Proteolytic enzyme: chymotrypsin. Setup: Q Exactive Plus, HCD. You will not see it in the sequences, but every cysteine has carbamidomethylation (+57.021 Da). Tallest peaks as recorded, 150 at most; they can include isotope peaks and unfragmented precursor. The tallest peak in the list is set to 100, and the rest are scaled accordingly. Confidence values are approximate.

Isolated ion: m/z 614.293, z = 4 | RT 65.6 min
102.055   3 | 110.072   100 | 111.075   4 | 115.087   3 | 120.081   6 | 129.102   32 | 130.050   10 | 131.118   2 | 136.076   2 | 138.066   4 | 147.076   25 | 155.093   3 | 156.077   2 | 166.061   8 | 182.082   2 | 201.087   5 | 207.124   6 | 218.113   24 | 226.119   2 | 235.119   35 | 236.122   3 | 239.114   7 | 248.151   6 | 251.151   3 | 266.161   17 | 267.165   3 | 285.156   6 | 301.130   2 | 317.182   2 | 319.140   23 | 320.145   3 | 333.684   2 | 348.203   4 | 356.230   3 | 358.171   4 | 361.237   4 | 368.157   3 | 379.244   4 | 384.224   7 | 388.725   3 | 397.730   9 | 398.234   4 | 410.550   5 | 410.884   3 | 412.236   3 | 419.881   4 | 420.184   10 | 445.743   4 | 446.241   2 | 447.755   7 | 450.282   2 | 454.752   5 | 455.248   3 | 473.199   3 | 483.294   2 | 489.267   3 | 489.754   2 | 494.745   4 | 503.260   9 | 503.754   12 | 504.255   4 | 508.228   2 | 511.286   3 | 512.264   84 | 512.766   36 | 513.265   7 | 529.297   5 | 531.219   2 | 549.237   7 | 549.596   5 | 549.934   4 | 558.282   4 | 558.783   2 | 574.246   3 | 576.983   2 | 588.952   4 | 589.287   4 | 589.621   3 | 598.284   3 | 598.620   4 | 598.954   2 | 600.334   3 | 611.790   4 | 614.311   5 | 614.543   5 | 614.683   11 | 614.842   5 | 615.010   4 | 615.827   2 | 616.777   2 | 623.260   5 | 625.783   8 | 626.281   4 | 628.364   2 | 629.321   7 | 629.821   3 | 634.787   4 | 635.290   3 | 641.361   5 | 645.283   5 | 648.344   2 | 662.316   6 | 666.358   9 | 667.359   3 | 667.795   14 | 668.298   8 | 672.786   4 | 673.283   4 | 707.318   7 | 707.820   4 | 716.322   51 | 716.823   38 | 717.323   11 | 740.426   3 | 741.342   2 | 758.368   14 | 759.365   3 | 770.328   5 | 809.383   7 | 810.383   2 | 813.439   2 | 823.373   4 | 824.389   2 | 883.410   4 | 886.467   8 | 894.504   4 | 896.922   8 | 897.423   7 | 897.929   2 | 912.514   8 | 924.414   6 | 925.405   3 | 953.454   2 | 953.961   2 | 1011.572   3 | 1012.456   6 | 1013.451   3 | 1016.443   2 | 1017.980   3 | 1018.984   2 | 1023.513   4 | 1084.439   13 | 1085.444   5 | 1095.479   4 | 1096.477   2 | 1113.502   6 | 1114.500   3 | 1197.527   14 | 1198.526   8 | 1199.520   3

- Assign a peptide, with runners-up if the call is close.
  HKLATDKNDPHLCDFIETHY 0.99

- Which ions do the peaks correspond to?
  Imm-E (102.055), Imm-H (110.072), Imm-H M+1 (111.075), Imm-F (120.081), Imm-Y (136.076), y1 (182.082), internal PH-CO (207.124), internal PH (235.119), internal PH M+1 (236.122), internal TH (239.114), b2-H2O (248.151), internal HL (251.151), b2 (266.161), b2 M+1 (267.165), y2-H2O (301.130), y2 (319.140), y2 M+1 (320.145), b6++ (333.684), internal PHL (348.203), internal DKN (358.171), b3-H2O (361.237), internal ETH (368.157), b3 (379.244), b7-H2O++ (388.725), b7++ (397.730), b7++ M+1 (398.234), b11+++ (419.881), y3 (420.184), b8-H2O++ (445.743), b8-H2O++ M+1 (446.241), b4 (450.282), b8++ (454.752), internal DKND (473.199), b9-H2O++ (503.260), b9-NH3++ (503.754), b9-NH3++ M+1 (504.255), b9++ (512.264), b9++ M+1 (512.766), b9++ M+2 (513.265), y4-H2O (531.219), y4 (549.237), b15+++ (598.284), b15+++ M+1 (598.620), b15+++ M+2 (598.954), internal PHLCD (623.260), b11++ (629.321), b11++ M+1 (629.821), b6-H2O (648.344), y5 (662.316), b6 (666.358), b6 M+1 (667.359), y10++ (667.795), y10++ M+1 (668.298), y11-H2O++ (707.318), y11-H2O++ M+1 (707.820), y11++ (716.322), y11++ M+1 (716.823), y11++ M+2 (717.323), b19+++ (758.368), internal PHLCDF (770.328), y6 (809.383), y6 M+1 (810.383), b15++ (896.922), b15++ M+1 (897.423), b15++ M+2 (897.929), y7 (924.414), b17++ (1017.980), b9 (1023.513), y8 (1084.439), y8 M+1 (1085.444), y9 (1197.527), y9 M+1 (1198.526), y9 M+2 (1199.520)

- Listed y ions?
  y1, y2, y3, y4, y5, y6, y7, y8, y9, y10 and y11.